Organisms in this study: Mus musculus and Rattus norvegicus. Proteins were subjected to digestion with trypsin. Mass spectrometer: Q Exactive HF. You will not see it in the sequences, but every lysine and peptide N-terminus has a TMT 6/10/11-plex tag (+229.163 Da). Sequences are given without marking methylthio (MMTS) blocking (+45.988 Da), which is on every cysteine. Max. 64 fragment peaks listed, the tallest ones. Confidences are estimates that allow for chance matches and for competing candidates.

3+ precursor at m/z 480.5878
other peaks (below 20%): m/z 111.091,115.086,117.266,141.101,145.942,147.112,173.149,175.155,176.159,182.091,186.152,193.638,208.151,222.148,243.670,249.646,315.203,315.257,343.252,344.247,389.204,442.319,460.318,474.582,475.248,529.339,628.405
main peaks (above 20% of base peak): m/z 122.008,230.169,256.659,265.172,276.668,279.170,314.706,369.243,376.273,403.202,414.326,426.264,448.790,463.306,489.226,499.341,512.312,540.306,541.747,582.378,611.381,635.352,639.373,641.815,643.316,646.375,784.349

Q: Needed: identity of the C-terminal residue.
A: Lysine, written K.

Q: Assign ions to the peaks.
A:
m/z 193.638: b1²⁺
m/z 222.148: b2²⁺
m/z 230.169: intact tag
m/z 279.170: b3²⁺
m/z 376.273: y1
m/z 403.202: b5²⁺
m/z 426.264: b2-NH3
m/z 463.306: y2
m/z 474.582: precursor-H2O³⁺
m/z 489.226: b7²⁺
m/z 529.339: a3
m/z 540.306: b3-NH3
m/z 635.352: y4
m/z 639.373: b4-NH3
m/z 784.349: y5

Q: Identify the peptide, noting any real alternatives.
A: RGNVCGDSK
Assignment confidence: very high